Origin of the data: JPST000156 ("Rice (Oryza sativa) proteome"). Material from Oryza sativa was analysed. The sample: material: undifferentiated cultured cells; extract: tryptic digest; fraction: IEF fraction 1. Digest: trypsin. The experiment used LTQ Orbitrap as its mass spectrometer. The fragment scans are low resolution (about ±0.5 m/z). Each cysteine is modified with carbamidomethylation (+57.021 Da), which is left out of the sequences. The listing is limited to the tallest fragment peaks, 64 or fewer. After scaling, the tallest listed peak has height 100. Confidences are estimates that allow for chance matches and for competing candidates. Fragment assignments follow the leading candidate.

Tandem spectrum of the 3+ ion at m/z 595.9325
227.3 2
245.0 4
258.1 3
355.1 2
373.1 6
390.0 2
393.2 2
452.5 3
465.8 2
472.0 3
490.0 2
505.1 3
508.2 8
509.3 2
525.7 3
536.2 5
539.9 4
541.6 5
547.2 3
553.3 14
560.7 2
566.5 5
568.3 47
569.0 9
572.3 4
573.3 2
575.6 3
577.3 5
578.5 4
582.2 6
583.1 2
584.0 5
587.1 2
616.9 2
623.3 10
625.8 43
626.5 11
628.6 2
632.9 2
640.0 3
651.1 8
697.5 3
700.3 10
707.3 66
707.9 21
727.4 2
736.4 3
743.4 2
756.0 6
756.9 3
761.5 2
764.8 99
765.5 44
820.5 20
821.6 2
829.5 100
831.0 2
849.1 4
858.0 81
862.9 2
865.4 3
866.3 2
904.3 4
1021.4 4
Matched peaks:
- 258.1: b3
- 373.1: b4
- 393.2: y3
- 508.2: y4
- 509.3: y4 13C
- 525.7: b10 2+
- 536.2: b5
- 539.9: y9 2+
- 553.3: y14 3+
- 568.3: y10 2+
- 582.2: b11 2+
- 623.3: y5
- 625.8: y11 2+
- 640.0: b12 2+
- 651.1: b6
- 697.5: b13 2+
- 707.3: y12 2+
- 736.4: y6
- 764.8: y13 2+
- 820.5: b15 2+ or y14-H2O 2+
- 829.5: y14 2+
- 858.0: y15 2+
- 865.4: y7
- 866.3: y7 13C
- 1021.4: y8
ID: AGEDYDGGRELDDFVK, 0.99
Mods: none | Formula: C76H112N20O30 | Calculated monoisotopic mass: 1784.7853 Da | Mass error: -5.4 ppm | Intensity explained: 74% | Measured neutral mass: 1784.776 Da | Residues whose order the peaks leave open: F14-K16